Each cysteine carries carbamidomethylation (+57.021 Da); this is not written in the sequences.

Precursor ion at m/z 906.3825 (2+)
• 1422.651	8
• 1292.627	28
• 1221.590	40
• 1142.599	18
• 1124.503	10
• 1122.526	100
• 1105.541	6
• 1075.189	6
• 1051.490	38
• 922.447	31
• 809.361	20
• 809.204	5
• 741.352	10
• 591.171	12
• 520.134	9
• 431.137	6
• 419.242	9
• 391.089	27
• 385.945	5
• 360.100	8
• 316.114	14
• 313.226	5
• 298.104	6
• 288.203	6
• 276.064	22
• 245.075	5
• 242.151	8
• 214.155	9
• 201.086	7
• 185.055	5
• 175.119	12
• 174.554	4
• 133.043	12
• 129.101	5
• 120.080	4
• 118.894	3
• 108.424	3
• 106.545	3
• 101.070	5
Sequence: CDDEAVAEICTEMLR [99%]
Elemental formula: C71H118N20O29S3 | Calculated mass: 1810.7536 Da | Precursor error: -1.7 ppm | Bond coverage: 11 of 14 | Observed mass: 1810.750 Da
Ions assigned: 133.043 [a1], 175.119 [y1], 201.086 [int(EA)], 242.151 [int(AVA)], 245.075 [int(DE)], 276.064 [b2], 288.203 [y2], 298.104 [int(DEA-H2O)], 316.114 [int(DEA)], 360.100 [int(DDE)], 391.089 [b3], 419.242 [y3], 431.137 [int(DDEA)], 520.134 [b4], 591.171 [b5], 809.361 [y6], 922.447 [y7], 1051.490 [y8], 1122.526 [y9], 1221.590 [y10], 1292.627 [y11]

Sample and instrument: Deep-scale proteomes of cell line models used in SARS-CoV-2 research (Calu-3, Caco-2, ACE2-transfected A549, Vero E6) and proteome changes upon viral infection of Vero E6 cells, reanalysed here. Digestion protease: trypsin. Mass spectrometer: Orbitrap Fusion Lumos.